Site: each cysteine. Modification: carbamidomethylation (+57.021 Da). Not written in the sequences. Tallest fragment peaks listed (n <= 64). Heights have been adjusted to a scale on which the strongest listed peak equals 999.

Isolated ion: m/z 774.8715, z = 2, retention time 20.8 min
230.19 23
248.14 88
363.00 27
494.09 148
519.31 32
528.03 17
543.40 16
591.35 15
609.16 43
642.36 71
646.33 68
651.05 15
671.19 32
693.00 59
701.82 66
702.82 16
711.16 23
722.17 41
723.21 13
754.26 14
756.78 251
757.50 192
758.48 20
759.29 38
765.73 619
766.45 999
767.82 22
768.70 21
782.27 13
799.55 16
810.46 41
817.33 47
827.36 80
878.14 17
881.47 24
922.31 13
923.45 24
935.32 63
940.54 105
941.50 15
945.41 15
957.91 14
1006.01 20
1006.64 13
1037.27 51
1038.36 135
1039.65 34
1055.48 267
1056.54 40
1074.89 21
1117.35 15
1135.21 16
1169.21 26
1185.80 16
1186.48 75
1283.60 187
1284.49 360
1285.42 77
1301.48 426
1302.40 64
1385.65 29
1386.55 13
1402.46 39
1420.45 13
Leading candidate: QEREAGGVLDMDTK
Confidence: high, 99%
Other possibilities: none
Formula: C62H105N19O25S; Precursor error: +2.2 ppm; Intensity explained: 57%; Bond coverage: 9 of 13; Taxon: Trichococcus patagoniensis; Order not shown by the fragments: Q1-E2, R3-A5, G7-V8
Fragment annotation:
230.19 23 ?
248.14 88 y2
363.00 27 y3
494.09 148 y4
519.31 32 ?
528.03 17 ?
543.40 16 ?
591.35 15 ?
609.16 43 y5
642.36 71 ?
646.33 68 y12^2
651.05 15 ?
671.19 32 b6
693.00 59 ?
701.82 66 ?
702.82 16 ?
711.16 23 b7-NH3
722.17 41 y6
723.21 13 y6 13C
754.26 14 ?
756.78 251 ?
757.50 192 ?
758.48 20 ?
759.29 38 ?
765.73 619 p-H2O^2
766.45 999 ?
767.82 22 ?
768.70 21 ?
782.27 13 ?
799.55 16 ?
810.46 41 ?
817.33 47 ?
827.36 80 b8
878.14 17 ?
881.47 24 ?
922.31 13 ?
923.45 24 b9-NH3
935.32 63 y9
940.54 105 b9
941.50 15 b9 13C
945.41 15 ?
957.91 14 ?
1006.01 20 ?
1006.64 13 ?
1037.27 51 ?
1038.36 135 b10-NH3
1039.65 34 ?
1055.48 267 b10
1056.54 40 b10 13C
1074.89 21 ?
1117.35 15 ?
1135.21 16 ?
1169.21 26 ?
1185.80 16 ?
1186.48 75 b11
1283.60 187 b12-H2O
1284.49 360 b12-NH3
1285.42 77 b12-NH3 13C
1301.48 426 b12
1302.40 64 b12 13C
1385.65 29 b13-NH3
1386.55 13 b13-NH3 13C
1402.46 39 b13
1420.45 13 ?

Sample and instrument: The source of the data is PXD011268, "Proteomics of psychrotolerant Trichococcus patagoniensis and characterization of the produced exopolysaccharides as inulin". Source species: Trichococcus patagoniensis. Proteins were proteolysed with trypsin. Spectra were recorded on LTQ Orbitrap using CID fragmentation. The fragment scans are low resolution (about ±0.5 m/z).